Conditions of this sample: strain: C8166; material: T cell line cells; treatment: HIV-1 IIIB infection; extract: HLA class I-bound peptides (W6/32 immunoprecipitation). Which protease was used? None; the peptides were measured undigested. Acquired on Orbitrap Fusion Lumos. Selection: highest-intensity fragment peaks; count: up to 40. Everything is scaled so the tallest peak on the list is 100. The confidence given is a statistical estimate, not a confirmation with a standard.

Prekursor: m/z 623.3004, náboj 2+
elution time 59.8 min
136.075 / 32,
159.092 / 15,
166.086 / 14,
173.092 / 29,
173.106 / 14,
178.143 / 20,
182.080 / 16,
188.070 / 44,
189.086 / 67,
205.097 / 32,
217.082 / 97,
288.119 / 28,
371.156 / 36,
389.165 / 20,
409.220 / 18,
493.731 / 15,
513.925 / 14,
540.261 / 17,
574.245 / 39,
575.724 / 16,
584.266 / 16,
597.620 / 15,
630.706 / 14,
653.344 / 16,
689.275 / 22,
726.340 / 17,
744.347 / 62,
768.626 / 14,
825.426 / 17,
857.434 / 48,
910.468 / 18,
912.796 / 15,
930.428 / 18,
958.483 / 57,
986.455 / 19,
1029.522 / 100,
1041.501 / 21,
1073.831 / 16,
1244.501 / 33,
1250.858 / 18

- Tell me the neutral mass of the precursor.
  Neutral mass = 2 × (m/z − 1.00728) = 1244.586 Da.

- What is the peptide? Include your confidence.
  SEATIGLHTMW, 99%

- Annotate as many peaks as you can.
  159.09 is immonium W; 173.09 is int(AT); 189.09 is a2; 205.10 is y1; 217.08 is b2; 288.12 is b3; 371.16 is b4-H2O; 389.17 is b4; 409.22 is int(GLHT); 574.25 is y4; 726.34 is y6-H2O; 744.35 is y6; 857.43 is y7; 910.47 is b9; 958.48 is y8; 1029.52 is y9; 1041.50 is b10

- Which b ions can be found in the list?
  b2, b3, b4, b9 and b10.